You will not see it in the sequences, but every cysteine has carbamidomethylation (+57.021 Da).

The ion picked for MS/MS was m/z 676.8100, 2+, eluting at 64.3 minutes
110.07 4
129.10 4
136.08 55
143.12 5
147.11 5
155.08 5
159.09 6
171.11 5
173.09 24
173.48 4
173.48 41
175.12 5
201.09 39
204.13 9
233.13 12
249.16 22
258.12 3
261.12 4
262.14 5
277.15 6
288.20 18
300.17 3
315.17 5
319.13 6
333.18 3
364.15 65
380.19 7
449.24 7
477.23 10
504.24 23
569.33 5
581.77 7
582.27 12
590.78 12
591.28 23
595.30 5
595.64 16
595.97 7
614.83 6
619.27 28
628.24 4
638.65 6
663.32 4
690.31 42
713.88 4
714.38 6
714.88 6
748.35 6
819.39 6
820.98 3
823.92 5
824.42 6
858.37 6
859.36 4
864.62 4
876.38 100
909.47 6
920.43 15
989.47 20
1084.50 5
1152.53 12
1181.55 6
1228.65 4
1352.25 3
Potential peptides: {"AEYIWADGNEGK": 0.99}
Mass error: +0.7 ppm | Intensity explained: 62% | Bond coverage: 9 of 11 | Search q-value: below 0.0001 | Observed mass: 1351.605 Da
Interpreted peaks: y1-H2O at 129.10; Imm-Y at 136.08; y1 at 147.11; Imm-W at 159.09; a2 at 173.09; b2 at 201.09; y2 at 204.13; internal YI-CO at 249.16; internal WA at 258.12; internal YI at 277.15; internal IW at 300.17; y3-H2O at 315.17; y3 at 333.18; b3 at 364.15; a4 at 449.24; b4 at 477.23; y5 at 504.24; y6 at 619.27; b5 at 663.32; y7 at 690.31; y8-H2O at 858.37; y8-NH3 at 859.36; y8 at 876.38; y9 at 989.47; y10 at 1152.53

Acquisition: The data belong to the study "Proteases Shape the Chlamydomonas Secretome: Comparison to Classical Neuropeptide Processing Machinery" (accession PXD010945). Material from Chlamydomonas reinhardtii was analysed. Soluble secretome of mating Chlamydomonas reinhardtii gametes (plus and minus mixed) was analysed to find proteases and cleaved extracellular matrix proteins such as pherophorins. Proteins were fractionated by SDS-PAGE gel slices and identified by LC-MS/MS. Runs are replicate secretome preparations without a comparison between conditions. Sample details: material: soluble secretome of mating gametes; extract: SDS-PAGE gel slice, tryptic digest. Proteolysis was carried out with trypsin. The spectra come from Orbitrap Fusion, and fragmentation was by HCD.